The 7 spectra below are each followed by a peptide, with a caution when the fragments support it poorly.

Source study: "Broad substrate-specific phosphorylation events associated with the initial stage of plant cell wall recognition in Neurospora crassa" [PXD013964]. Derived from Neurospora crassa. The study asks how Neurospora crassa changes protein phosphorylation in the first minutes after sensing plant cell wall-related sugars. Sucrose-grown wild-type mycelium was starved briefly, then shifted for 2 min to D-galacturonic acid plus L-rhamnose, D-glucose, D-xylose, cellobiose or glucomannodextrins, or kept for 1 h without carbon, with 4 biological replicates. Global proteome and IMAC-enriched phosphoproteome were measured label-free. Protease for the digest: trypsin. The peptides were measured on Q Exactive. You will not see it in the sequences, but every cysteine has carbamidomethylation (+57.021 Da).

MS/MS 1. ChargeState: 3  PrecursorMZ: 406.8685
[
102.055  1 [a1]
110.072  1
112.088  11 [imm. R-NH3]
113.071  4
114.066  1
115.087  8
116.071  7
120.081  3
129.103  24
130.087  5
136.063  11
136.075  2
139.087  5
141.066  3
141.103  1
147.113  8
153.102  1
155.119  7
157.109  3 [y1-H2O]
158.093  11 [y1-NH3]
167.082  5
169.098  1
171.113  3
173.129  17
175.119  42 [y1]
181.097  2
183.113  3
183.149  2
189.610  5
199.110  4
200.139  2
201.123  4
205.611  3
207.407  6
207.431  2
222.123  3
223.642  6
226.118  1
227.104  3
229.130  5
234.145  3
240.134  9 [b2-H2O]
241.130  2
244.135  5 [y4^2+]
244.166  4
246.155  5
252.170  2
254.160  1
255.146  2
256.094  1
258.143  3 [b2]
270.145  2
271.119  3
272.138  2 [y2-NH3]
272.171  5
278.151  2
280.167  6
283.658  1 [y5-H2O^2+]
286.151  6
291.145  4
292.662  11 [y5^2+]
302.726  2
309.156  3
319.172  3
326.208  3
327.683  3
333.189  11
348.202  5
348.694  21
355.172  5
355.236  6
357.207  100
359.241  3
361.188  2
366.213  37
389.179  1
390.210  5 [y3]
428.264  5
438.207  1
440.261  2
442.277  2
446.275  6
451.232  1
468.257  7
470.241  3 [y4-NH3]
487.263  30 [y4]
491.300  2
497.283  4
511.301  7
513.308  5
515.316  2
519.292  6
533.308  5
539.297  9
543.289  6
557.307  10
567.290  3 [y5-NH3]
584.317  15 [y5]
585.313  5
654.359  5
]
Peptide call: EKS(+79.97)PLPPTNR 98%
Precursor mass error: +2.6 ppm
Bond coverage: 5 of 9
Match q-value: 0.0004
Organism: Neurospora crassa

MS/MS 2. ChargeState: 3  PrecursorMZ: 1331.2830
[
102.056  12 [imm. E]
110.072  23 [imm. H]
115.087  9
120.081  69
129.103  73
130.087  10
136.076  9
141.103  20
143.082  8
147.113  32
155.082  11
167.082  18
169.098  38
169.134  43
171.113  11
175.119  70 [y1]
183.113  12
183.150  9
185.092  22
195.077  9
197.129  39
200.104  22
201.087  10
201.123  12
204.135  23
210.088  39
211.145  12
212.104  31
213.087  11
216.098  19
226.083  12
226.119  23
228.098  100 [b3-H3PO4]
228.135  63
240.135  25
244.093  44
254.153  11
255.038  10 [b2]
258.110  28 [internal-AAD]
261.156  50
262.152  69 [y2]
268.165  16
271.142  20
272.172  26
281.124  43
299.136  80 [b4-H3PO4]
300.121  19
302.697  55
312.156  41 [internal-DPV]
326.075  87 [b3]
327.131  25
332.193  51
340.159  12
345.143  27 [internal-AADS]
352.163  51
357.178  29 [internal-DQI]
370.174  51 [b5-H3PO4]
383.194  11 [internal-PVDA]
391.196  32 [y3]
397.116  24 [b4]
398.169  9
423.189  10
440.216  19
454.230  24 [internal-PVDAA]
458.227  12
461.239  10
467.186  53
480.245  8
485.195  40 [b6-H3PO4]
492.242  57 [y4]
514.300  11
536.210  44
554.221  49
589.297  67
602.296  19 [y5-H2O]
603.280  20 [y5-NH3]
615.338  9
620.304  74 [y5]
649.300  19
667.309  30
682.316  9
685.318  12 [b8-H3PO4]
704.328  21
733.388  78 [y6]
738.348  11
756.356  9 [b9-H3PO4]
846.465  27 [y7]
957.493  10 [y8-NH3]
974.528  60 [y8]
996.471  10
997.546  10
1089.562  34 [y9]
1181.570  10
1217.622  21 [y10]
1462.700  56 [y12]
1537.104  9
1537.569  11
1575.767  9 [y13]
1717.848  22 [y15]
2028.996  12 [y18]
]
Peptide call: S(+79.97)SAAADSIANSNINTTHLDPVDAAIMNQDQIIQTESR 50% or SS(+79.97)AAADSIANSNINTTHLDPVDAAIMNQDQIIQTESR 45%
Organism: Neurospora crassa

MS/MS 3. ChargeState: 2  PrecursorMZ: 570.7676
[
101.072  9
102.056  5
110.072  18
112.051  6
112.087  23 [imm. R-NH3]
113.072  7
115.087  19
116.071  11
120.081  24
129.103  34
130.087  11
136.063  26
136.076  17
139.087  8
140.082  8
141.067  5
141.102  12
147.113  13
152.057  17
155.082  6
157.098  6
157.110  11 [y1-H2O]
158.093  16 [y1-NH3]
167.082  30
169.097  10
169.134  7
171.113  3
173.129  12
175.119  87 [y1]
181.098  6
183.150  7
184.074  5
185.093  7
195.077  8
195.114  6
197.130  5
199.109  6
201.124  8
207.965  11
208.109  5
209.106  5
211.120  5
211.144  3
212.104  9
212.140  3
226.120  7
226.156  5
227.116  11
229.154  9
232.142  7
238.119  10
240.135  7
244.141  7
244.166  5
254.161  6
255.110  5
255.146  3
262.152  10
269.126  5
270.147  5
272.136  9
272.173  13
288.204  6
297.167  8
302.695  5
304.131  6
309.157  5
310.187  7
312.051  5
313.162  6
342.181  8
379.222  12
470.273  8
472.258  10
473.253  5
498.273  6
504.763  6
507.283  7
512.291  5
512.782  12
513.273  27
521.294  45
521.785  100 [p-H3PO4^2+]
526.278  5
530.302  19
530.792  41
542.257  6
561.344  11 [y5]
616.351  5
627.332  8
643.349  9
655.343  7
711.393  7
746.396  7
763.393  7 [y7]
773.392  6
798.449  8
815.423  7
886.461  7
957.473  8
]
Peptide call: LS(+79.97)PSDALTTR 85% or LSPS(+79.97)DALTTR 5%
Precursor mass error: -1.5 ppm
Bond coverage: 3 of 9
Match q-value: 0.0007
Organism: Neurospora crassa

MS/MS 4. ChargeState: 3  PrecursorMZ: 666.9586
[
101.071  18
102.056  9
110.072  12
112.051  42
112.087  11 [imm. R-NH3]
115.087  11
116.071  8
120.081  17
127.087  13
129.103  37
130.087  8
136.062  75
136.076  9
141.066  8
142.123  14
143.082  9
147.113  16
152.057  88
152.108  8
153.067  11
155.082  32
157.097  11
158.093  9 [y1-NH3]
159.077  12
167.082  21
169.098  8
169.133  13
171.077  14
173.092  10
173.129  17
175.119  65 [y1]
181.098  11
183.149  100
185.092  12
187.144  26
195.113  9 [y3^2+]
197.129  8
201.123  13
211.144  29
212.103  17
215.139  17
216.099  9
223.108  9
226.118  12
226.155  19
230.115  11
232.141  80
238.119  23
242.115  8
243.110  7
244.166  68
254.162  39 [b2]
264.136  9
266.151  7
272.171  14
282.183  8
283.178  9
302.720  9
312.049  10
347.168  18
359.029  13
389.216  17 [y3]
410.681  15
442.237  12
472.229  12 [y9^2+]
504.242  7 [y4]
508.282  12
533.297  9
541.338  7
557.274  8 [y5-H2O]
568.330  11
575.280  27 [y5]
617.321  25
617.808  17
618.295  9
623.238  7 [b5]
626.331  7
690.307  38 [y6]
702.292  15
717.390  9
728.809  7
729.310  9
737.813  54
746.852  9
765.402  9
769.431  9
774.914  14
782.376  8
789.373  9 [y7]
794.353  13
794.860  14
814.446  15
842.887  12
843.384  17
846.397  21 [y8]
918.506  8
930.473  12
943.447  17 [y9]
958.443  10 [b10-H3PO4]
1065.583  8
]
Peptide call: RPS(+79.97)AMSTSTGPGVDADVDR 60% or RPSAMS(+79.97)TSTGPGVDADVDR 20% or RPSAMSTS(+79.97)TGPGVDADVDR 10% or RPSAMST(+79.97)STGPGVDADVDR 10%
Organism: Neurospora crassa

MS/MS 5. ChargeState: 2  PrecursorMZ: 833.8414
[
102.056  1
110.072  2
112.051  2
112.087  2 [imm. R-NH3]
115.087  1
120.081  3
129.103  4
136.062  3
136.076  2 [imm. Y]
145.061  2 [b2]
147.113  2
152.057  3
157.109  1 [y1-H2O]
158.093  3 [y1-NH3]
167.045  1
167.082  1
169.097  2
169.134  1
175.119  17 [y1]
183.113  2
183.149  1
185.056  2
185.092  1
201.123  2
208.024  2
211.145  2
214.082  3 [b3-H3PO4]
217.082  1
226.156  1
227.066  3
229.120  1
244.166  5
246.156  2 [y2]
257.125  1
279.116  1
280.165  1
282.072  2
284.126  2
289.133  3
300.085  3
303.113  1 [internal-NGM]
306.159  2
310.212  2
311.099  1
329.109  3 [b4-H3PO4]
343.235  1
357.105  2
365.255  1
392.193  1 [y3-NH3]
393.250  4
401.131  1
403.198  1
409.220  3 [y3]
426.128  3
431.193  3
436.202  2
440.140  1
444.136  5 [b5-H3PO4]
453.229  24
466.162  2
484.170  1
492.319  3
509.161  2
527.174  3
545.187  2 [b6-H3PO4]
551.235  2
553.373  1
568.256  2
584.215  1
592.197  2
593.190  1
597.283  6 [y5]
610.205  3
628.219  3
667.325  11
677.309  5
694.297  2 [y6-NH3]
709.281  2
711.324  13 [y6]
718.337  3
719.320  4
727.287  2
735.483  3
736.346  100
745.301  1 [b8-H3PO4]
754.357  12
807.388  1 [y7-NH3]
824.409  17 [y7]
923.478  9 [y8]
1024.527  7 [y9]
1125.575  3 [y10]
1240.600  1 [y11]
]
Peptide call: SGS(+79.97)DDTTVINGMYAR 90% or S(+79.97)GSDDTTVINGMYAR 10%
Precursor mass error: -1.4 ppm
Bond coverage: 11 of 14
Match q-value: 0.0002
Organism: Neurospora crassa

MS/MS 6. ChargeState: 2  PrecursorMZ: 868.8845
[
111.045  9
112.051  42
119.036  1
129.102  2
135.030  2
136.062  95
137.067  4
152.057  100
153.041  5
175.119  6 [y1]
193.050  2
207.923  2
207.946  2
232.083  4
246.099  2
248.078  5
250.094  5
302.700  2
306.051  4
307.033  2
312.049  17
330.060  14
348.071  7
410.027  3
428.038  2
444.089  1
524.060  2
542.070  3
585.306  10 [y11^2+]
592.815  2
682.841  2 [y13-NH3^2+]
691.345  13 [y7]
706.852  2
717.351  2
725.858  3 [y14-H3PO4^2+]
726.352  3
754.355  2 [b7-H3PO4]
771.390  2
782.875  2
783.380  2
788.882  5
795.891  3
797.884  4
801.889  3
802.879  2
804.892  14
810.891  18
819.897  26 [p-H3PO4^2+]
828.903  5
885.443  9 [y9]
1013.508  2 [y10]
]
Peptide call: TSS(+79.97)PDRQPPTGPSSSR 80% or T(+79.97)SSPDRQPPTGPSSSR 5% or something else 15%
Organism: Neurospora crassa

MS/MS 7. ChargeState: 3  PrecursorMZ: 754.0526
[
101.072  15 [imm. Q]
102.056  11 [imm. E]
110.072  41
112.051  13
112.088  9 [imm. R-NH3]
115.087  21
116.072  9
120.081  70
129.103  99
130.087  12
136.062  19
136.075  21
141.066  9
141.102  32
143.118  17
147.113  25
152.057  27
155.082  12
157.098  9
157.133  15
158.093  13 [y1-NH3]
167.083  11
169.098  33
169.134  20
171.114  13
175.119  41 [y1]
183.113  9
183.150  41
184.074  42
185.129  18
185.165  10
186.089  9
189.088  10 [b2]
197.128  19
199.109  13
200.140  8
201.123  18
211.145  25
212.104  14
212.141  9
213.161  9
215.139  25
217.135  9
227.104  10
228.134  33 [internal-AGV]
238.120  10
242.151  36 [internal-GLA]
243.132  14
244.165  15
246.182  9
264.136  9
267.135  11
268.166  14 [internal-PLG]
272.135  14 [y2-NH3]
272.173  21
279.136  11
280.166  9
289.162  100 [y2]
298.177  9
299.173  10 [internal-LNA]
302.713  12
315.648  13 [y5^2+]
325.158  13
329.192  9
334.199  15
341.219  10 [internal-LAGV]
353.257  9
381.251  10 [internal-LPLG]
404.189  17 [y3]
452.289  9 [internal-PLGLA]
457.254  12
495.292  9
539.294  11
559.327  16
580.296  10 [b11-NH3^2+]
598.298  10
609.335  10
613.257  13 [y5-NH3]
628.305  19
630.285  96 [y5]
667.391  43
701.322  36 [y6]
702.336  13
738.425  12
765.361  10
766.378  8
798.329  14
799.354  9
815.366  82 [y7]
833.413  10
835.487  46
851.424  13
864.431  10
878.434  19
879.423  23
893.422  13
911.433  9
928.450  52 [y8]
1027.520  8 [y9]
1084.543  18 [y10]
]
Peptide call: TSS(+79.97)QKLPLGLAGVLNAPEDNR 80% or TS(+79.97)SQKLPLGLAGVLNAPEDNR 10% or T(+79.97)SSQKLPLGLAGVLNAPEDNR 5%
Organism: Neurospora crassa